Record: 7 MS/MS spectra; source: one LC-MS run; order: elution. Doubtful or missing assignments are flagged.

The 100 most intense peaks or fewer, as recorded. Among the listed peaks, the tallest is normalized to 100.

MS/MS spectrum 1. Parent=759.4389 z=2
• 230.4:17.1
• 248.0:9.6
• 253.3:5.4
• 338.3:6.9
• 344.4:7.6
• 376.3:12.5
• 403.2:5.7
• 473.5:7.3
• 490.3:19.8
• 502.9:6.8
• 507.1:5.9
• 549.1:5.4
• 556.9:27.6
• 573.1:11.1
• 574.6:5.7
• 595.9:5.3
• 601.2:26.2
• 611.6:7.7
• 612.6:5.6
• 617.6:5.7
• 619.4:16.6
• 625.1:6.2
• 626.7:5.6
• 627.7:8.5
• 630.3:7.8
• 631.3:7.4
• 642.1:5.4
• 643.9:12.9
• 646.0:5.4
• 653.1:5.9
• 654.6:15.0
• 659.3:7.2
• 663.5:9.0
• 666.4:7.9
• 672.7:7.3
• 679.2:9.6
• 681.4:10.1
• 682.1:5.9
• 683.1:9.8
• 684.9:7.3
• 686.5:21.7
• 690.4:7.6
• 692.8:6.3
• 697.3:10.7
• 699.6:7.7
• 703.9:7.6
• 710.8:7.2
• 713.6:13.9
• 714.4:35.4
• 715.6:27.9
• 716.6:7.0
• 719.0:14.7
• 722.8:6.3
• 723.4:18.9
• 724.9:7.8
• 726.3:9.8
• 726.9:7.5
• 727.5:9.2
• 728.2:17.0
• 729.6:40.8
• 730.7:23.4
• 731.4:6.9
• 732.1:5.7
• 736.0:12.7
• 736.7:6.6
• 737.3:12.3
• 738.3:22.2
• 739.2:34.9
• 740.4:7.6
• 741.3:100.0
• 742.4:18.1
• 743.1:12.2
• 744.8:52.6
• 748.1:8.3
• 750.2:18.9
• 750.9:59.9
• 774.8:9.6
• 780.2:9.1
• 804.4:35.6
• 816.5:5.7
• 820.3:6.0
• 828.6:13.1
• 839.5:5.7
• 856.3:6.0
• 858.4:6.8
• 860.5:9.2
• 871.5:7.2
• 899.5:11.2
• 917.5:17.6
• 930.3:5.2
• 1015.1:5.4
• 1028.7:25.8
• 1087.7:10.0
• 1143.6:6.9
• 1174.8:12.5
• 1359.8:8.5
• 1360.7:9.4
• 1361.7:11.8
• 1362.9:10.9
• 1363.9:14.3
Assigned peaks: 376.3 is y1 | 490.3 is y2 | 619.4 is y3 | 690.4 is y4 | 804.4 is y5 | 917.5 is y6 | 1087.7 is y7 | 1174.8 is y8 | 601.2 is b3 | 714.4 is b4 | 828.6 is b5 | 899.5 is b6 | 403.2 is a2 | 686.5 is a4 | 871.5 is a6
First choice: (+229.16)-NSK(+42.01)INAENK(+229.16) [very strong, 99%]
PTMs: a TMT 6/10/11-plex tag on the N-terminus, acetylation on K3 and a TMT 6/10/11-plex tag on K9
Cleavages seen: 8 of 8
Neutral mass: 1516.863 Da

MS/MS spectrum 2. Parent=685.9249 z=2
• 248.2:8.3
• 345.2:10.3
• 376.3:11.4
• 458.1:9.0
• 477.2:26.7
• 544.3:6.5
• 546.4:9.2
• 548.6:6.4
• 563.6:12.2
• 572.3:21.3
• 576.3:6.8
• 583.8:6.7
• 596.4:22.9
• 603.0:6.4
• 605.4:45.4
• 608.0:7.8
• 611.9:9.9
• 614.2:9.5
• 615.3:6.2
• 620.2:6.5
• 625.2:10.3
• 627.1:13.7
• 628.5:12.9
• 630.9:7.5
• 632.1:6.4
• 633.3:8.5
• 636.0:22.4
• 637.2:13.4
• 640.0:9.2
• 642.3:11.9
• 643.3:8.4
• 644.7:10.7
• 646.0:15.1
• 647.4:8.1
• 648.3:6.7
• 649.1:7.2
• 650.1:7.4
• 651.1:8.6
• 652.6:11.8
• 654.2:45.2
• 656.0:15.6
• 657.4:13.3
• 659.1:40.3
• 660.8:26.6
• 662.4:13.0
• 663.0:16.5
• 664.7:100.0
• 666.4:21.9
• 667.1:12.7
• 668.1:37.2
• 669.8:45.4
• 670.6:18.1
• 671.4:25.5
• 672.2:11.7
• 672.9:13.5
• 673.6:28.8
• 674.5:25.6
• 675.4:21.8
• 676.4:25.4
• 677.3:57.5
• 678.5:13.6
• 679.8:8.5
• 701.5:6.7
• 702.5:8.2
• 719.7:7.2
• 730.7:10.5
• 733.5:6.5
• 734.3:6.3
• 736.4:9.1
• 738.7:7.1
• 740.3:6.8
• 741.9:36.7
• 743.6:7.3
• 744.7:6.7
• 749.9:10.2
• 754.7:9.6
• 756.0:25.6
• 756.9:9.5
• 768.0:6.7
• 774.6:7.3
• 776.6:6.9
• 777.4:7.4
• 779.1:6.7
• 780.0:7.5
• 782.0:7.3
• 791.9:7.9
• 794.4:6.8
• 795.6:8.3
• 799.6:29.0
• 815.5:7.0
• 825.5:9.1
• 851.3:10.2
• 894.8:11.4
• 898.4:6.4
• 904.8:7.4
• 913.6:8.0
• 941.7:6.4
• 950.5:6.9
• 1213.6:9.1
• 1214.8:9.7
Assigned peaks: 376.3 is y1 | 546.4 is y2 | 702.5 is y4 | 799.6 is y5 | 913.6 is y6 | 345.2 is b1 | 572.3 is b3 | 825.5 is b6 | 628.5 is y3-NH3 | 544.3 is a3 | 677.3 is prec-H2O++
First choice: (+229.16)-DLNPGVK(+42.01)K(+229.16) [strong, 90%]
PTMs: a TMT 6/10/11-plex tag on the N-terminus, acetylation on K7 and a TMT 6/10/11-plex tag on K8
Cleavages seen: 6 of 7
Neutral mass: 1369.835 Da

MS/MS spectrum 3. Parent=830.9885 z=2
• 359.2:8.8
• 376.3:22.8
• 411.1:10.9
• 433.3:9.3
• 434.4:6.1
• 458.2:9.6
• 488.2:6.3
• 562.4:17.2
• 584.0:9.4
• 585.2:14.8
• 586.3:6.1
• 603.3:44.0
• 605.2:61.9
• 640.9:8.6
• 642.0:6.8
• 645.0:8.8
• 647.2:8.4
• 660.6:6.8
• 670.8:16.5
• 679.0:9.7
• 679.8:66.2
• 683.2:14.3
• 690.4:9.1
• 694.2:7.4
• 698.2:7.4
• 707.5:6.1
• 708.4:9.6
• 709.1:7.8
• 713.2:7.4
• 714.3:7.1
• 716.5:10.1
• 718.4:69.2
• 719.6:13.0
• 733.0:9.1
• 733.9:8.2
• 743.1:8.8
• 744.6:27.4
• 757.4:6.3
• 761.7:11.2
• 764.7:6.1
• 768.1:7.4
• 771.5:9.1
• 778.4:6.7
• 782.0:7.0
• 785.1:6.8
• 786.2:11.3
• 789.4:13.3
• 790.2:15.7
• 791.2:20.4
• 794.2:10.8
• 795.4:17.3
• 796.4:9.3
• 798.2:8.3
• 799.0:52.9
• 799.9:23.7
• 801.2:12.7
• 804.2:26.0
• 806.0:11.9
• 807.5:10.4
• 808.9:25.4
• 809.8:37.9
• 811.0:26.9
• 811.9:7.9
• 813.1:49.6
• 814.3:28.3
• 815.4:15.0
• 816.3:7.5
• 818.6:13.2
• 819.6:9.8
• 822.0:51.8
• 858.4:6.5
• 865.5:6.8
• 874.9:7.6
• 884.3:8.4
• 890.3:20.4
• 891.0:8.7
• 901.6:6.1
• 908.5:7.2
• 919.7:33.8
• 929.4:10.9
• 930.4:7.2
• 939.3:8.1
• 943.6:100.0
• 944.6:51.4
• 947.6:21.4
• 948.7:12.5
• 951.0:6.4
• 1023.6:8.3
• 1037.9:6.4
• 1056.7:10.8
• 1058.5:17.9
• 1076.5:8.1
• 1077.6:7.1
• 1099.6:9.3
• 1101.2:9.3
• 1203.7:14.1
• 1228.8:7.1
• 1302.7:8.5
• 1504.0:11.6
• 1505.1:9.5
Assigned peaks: 376.3 is y1 | 603.3 is y3 | 943.6 is y6 | 1056.7 is y7 | 1203.7 is y8 | 1302.7 is y9 | 359.2 is b1 | 458.2 is b2 | 605.2 is b3 | 1058.5 is b7 | 690.4 is a4 | 718.4 is y4 or b4 | 822.0 is prec-H2O++ | 944.6 is y6 isotope
First choice: (+229.16)-EVFIPQDGK(+42.01)K(+229.16) [very strong, 98%]
PTMs: a TMT 6/10/11-plex tag on the N-terminus, acetylation on K9 and a TMT 6/10/11-plex tag on K10
Cleavages seen: 6 of 9
Neutral mass: 1659.962 Da

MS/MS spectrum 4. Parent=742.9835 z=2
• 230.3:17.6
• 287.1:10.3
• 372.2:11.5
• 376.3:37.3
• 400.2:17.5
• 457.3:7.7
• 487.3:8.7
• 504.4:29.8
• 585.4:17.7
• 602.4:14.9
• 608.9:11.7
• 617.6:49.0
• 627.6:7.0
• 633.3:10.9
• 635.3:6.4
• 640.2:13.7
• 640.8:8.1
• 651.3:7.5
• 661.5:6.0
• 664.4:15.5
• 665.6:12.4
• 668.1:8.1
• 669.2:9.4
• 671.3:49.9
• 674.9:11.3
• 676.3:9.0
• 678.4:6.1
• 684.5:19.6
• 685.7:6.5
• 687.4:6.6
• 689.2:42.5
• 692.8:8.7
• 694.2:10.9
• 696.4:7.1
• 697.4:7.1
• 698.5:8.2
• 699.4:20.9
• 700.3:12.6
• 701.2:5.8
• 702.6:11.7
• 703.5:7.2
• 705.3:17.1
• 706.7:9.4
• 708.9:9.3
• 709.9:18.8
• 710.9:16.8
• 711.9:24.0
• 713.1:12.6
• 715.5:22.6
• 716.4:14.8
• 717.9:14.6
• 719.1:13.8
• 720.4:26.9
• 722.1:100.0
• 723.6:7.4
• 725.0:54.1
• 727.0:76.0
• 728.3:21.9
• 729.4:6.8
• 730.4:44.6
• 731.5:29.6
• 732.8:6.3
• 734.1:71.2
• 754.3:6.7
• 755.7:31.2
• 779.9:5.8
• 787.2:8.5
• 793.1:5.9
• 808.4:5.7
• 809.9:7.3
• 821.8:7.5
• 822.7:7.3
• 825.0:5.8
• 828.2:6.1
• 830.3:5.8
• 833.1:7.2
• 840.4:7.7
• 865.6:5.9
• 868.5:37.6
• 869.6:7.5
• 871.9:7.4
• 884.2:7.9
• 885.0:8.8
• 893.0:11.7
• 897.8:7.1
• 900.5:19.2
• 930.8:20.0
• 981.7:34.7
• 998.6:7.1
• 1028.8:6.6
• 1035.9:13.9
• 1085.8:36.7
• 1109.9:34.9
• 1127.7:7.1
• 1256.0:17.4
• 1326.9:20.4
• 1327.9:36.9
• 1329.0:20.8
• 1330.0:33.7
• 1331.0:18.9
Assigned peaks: 376.3 is y1 | 504.4 is y2 | 617.6 is y3 | 730.4 is y4 | 900.5 is y5 | 1028.8 is y6 | 1085.8 is y7 | 287.1 is b1 | 400.2 is b2 | 457.3 is b3 | 585.4 is b4 | 755.7 is b5 | 868.5 is b6 | 981.7 is b7 | 1109.9 is b8 | 487.3 is y2-NH3 | 372.2 is a2 | 734.1 is prec-H2O++ | 869.6 is b6 isotope
First choice: (+229.16)-GIGQK(+42.01)LLQK(+229.16) [very strong, 99%]
PTMs: a TMT 6/10/11-plex tag on the N-terminus, acetylation on K5 and a TMT 6/10/11-plex tag on K9
Cleavages seen: 8 of 8
Neutral mass: 1483.952 Da

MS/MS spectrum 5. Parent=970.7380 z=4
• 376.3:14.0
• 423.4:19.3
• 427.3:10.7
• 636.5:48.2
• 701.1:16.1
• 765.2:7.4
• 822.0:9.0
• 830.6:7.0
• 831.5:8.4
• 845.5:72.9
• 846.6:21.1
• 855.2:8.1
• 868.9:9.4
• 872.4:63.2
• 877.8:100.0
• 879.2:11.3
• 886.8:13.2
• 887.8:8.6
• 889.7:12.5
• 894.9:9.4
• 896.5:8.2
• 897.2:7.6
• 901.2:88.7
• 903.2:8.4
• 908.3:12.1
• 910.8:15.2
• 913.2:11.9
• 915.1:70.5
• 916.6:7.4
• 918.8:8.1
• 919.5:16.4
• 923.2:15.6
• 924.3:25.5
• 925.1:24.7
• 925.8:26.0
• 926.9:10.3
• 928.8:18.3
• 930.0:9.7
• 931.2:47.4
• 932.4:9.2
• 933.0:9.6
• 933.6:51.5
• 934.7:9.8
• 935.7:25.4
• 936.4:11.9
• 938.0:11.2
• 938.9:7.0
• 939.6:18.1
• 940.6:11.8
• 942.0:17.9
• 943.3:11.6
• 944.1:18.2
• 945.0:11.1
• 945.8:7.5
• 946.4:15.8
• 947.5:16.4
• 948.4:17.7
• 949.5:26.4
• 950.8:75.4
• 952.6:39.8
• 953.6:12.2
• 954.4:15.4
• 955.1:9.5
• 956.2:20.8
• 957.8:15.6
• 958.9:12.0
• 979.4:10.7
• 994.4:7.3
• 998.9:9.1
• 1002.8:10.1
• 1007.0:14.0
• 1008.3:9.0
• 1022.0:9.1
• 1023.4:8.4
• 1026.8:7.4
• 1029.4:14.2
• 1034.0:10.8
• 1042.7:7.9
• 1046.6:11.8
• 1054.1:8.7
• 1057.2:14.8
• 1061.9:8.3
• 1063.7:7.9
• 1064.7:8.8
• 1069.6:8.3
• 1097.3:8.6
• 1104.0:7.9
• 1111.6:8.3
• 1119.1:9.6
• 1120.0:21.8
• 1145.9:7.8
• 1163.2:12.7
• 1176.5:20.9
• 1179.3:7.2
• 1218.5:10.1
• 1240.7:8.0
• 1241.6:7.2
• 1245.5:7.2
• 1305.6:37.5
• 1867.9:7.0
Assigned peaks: 376.3 is y1 | 845.5 is y5 | 423.4 is y5++ | 636.5 is y9++ | 701.1 is y10++ | 765.2 is y11++ | 822.0 is y12++ | 950.8 is y14++ | 1007.0 is y15++ | 1063.7 is y16++ | 1245.5 is y19++ | 1029.4 is b7 | 1867.9 is b15 | 1120.0 is b18++ | 1176.5 is b19++ | 1240.7 is b20++ | 1305.6 is b21++ | 1069.6 is y7-H2O | 896.5 is b6-H2O | 846.6 is y5 isotope
First choice: (+229.16)-ETINNLDTSSSDFTILQEIEEPSLEPENEK(+229.16) [strong, 90%]
PTMs: a TMT 6/10/11-plex tag on the N-terminus and a TMT 6/10/11-plex tag on K30
Cleavages seen: 11 of 29
Neutral mass: 3878.923 Da

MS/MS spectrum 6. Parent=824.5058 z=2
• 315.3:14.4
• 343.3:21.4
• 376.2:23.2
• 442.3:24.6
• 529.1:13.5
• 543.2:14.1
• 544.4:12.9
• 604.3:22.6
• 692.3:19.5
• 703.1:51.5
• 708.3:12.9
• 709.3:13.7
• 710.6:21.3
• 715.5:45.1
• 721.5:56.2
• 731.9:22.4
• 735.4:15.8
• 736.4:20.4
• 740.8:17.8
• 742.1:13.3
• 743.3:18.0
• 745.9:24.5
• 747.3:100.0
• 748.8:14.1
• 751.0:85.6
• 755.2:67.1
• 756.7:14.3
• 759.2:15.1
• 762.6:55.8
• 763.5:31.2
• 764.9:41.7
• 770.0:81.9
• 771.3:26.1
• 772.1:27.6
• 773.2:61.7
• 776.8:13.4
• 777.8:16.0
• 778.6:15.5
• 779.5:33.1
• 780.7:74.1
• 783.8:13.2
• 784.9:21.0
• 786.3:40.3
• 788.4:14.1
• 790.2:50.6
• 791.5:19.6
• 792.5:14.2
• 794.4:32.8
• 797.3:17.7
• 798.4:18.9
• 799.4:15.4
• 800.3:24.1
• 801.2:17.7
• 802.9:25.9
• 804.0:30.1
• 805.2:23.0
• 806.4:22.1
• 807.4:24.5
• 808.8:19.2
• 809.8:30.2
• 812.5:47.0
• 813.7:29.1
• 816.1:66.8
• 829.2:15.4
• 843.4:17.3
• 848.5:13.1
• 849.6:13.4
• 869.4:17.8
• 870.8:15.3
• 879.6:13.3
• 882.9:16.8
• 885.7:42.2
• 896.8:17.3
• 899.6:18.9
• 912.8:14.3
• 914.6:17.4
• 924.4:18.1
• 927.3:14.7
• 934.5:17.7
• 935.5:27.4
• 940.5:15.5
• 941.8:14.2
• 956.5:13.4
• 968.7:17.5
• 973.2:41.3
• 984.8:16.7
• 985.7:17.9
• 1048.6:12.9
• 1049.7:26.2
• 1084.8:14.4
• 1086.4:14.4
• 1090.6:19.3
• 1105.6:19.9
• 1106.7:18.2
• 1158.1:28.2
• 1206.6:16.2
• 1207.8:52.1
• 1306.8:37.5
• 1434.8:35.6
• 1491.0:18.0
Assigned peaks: 735.4 is y7 | 848.5 is y8 | 1048.6 is y10 | 1105.6 is y11 | 1206.6 is y12 | 343.3 is b1 | 442.3 is b2 | 800.3 is b6 | 984.8 is b8 | 315.3 is a1
First choice: (+229.16)-LVTGTVLAVFGSVR [weak, 55%]
Neutral mass: 1646.997 Da

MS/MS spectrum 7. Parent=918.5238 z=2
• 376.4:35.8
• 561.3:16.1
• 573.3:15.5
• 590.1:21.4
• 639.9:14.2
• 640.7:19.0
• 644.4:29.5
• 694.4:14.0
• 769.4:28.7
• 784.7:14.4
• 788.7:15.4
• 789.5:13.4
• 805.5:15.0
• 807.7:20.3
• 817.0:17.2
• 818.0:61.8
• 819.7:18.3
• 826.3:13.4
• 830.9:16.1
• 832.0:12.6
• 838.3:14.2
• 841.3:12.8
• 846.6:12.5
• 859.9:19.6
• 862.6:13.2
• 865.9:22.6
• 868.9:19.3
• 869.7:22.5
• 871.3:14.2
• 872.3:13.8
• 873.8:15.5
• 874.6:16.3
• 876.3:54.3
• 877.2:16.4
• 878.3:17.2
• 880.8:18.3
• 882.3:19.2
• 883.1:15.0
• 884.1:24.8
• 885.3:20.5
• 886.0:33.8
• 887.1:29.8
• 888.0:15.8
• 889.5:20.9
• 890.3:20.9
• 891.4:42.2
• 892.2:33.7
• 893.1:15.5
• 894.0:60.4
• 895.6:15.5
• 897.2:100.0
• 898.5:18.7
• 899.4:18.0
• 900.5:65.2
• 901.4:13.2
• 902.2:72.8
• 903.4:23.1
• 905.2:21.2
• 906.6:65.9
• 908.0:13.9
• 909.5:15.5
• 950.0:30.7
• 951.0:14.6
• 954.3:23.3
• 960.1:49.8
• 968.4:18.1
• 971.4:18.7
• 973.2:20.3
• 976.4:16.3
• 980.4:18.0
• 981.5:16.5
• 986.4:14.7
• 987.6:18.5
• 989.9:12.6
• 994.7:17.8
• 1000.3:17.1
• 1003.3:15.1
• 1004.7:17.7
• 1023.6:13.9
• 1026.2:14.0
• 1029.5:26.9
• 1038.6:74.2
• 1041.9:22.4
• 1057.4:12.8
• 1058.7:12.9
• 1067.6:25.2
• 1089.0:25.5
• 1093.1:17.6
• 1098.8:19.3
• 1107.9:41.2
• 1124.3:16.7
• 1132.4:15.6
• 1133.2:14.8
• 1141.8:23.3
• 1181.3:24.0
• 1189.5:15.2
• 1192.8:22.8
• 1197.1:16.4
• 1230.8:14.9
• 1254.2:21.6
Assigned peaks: 376.4 is y1 | 769.4 is y4 | 1029.5 is y6 | 573.3 is b3 | 644.4 is b4 | 1067.6 is b7 | 909.5 is prec-H2O++
First choice: (+229.16)-ETLAYFIYMVK(+229.16) [strong, 90%]
PTMs: a TMT 6/10/11-plex tag on the N-terminus and a TMT 6/10/11-plex tag on K11
Cleavages seen: 5 of 10
Neutral mass: 1835.033 Da

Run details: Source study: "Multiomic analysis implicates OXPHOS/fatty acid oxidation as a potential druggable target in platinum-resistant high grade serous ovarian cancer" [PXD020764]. The sample analysed here came from Homo sapiens. Cell lysates digested, acetyl-lysine peptides enriched with an antibody, TMT-10plex labelled with a pooled bridge channel, analysed by LC-MS/MS on an Orbitrap Fusion. Sample conditions: material: cells; health: high grade serous ovarian cancer; extract: acetyl-lysine peptide enrichment (acetylome); multiplexed conditions: cell line pairs (platinum-sensitive and resistant), carboplatin 8 h, 24 h or vehicle, plus bridge channel. The protein sample was treated with trypsin for digestion. The instrument was Orbitrap Fusion, and the fragmentation method was CID. The fragment scans are low resolution (about ±0.5 m/z).